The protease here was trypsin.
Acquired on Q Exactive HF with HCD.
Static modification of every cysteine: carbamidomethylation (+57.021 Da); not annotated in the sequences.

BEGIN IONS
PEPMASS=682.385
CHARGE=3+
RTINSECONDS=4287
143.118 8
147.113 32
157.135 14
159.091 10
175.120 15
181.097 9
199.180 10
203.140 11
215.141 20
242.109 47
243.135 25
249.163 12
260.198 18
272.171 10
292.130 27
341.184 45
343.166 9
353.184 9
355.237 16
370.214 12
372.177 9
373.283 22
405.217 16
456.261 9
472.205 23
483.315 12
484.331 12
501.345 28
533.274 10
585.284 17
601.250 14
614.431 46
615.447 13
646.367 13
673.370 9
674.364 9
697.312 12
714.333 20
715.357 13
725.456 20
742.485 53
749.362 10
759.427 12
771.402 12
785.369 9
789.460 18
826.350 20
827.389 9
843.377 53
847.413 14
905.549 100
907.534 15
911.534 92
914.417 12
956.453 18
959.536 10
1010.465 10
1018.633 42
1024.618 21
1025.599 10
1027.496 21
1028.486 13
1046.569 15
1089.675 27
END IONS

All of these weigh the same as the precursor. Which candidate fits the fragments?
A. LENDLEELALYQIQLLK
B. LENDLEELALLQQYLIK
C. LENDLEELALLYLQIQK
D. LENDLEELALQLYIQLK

A, that is, LENDLEELALYQIQLLK.

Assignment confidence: 99%
Marked peaks: y1 at 147.11, a2 at 215.14, b2 at 243.14, y2 at 260.20, internal YQ at 292.13, internal IQL at 355.24, internal LEE at 372.18, y3 at 373.28, internal LYQ at 405.22, b4 at 472.21, y4 at 501.35, internal YQIQ at 533.27, b5 at 585.28, y5 at 614.43, b6-17 at 697.31, b6 at 714.33, y6-17 at 725.46, y6 at 742.49, b7-17 at 826.35, b7 at 843.38, y7 at 905.55, b8 at 956.45, b9-17 at 1010.47, y8 at 1018.63, b9 at 1027.50, y9 at 1089.68